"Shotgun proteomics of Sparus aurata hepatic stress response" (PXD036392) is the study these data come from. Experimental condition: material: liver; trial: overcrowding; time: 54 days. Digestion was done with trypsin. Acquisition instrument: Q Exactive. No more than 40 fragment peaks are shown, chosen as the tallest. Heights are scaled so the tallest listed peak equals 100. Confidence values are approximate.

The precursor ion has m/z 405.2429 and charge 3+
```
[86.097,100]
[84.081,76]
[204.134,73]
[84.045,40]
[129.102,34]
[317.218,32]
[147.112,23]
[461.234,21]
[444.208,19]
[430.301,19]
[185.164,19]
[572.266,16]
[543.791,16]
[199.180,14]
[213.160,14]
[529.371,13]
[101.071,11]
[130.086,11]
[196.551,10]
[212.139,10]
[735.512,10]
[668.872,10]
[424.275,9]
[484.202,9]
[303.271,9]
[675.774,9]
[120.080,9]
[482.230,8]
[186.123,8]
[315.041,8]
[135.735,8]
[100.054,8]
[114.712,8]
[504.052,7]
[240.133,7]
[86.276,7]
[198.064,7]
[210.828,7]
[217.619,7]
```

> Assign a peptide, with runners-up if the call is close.
KEDAQLVILGK
P(correct): 99%

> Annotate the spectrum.
86.097 (L/I immonium), 84.081 (K-NH3 immonium), 204.134 (y2), 84.045 (E-H2O immonium), 129.102 (y1-H2O), 317.218 (y3), 147.112 (y1), 444.208 (b4), 430.301 (y4), 185.164 (int(LV-CO)), 572.266 (b5), 213.160 (int(LV)), 529.371 (y5), 101.071 (Q immonium), 130.086 (y1-NH3), 186.123 (y2-H2O), 240.133 (b2-H2O)

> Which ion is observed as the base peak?
m/z 86.097 is assigned as L/I immonium, that is, the immonium ion of leucine or isoleucine.

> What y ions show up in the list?
y1, y2, y3, y4 and y5.